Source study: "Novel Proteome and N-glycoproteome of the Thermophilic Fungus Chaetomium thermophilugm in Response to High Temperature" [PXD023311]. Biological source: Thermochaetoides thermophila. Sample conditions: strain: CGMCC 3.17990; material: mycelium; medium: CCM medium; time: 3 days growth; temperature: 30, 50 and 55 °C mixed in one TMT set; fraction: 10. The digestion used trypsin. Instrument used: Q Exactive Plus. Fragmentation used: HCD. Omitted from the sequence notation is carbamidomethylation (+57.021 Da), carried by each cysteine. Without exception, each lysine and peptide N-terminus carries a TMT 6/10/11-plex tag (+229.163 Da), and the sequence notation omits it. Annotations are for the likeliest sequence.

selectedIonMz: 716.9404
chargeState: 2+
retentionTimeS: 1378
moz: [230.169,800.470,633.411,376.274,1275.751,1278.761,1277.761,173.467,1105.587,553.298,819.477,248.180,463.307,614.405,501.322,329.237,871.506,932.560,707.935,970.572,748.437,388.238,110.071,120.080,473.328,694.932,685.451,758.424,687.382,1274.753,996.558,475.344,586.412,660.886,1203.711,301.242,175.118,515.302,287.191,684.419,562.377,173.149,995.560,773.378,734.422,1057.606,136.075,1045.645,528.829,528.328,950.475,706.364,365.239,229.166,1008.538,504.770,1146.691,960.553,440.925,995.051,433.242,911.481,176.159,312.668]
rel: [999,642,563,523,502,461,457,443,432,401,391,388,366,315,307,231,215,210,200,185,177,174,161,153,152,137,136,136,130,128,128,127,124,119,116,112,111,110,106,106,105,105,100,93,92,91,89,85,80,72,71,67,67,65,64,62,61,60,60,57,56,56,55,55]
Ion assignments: intact tag 230.169, b1 287.191, y1 376.274, b2 388.238, y2 463.307, a3 473.328, b3 501.322, y3 562.377, a4 586.412, b4 614.405, y4 633.411, parent-H2O++ 707.935, y5 748.437, b6 800.470, y6 819.477, b7 871.506, y7 932.560, b8 970.572, y8 1045.645, b9 1057.606, y9 1146.691
Best hit: GTLIADAVSK
Confidence in the match: 99%
Could also be: none
Modified residues: only the fixed ones
Calculated monoisotopic mass: 1431.8703 Da
Matched intensity: 47%
Backbone bonds with an ion: 9 of 9
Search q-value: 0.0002
Source protein: Phosphatase-like protein (CTHT_0021450, G0S3J2)
Residues: 118-127
Organism: Chaetomium thermophilum
Stretches of unproven order: none